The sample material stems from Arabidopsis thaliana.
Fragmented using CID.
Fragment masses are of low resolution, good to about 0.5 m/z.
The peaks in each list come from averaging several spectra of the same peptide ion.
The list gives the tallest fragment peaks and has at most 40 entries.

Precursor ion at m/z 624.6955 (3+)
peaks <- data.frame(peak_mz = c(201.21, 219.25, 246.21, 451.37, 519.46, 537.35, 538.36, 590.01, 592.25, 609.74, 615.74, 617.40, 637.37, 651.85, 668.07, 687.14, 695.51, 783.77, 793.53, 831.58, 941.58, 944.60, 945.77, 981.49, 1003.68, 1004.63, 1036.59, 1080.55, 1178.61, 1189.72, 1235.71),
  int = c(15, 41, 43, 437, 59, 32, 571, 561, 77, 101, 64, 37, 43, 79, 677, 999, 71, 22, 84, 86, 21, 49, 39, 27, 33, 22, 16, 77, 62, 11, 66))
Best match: (+304.21)-TLTDNMVVGVSK(+304.21)
P(correct): 99%
Other candidates: none close
PTMs: an iTRAQ 8-plex tag on the N-terminus and an iTRAQ 8-plex tag on K12
Elemental formula: C67[13C]14H142N20[15N]2O25S
Theoretical neutral mass: 1871.0648 Da
Intensity explained: 61%
Species: Arabidopsis thaliana
Stretches of unproven order: T1-L2, T3-V7
Interpreted peaks: y1 = 451.37, y2 = 538.36, y3 = 637.37, y5 = 793.53, b2 = 519.46, b8 = 1178.61, b8++ = 590.01, b9 = 1235.71, b10++ = 668.07, b5-H2O = 831.58, b9-H2O++ or b9-NH3++ = 609.74